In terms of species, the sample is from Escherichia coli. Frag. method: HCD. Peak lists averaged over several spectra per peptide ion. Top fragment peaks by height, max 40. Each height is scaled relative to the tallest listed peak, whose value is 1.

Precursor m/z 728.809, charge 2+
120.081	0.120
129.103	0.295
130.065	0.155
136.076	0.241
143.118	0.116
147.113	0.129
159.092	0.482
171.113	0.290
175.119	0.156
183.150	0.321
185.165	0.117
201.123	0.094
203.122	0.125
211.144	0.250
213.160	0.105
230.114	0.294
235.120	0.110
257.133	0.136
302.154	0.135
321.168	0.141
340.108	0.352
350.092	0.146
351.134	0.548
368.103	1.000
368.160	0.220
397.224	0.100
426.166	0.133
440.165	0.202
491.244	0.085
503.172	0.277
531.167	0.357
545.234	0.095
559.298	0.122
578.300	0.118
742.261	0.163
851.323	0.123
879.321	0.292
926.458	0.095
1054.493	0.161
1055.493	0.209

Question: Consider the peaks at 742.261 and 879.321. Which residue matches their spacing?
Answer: The step is 137.060; histidine (H) has residue mass 137.059 and matches it.

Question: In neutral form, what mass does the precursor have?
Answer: The expression (m/z − 1.00728) × 2 evaluates to 1455.603 Da.

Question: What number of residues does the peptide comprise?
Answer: Peptide length = 11 residues.

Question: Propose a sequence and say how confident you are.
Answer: C[+39.9949]SHYPNHPLWY
Reliability: 0.99

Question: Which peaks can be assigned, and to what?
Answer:
ion	m/z
immonium Y	136.076
immonium W	159.092
internal PL-CO	183.150
internal PL	211.144
internal HP	235.120
a3	340.108
b3-H2O	350.092
b3	368.103
y2	368.160
internal PLW	397.224
b7²⁺	440.165
a4	503.172
b4	531.167
b9²⁺	545.234
internal PNHPL	559.298
y4	578.300
b6	742.261
a7	851.323
b7	879.321
y7	926.458

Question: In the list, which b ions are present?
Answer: b3, b4, b6, b7 and b9.

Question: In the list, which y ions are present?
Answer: y2, y4 and y7.

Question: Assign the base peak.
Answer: m/z 368.103 is identified as b3, representing the first 3 residues (CSH), charge 1+.

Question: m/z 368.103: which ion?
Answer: m/z 368.103 is due to b3, that is, the first 3 residues (CSH), charge 1+.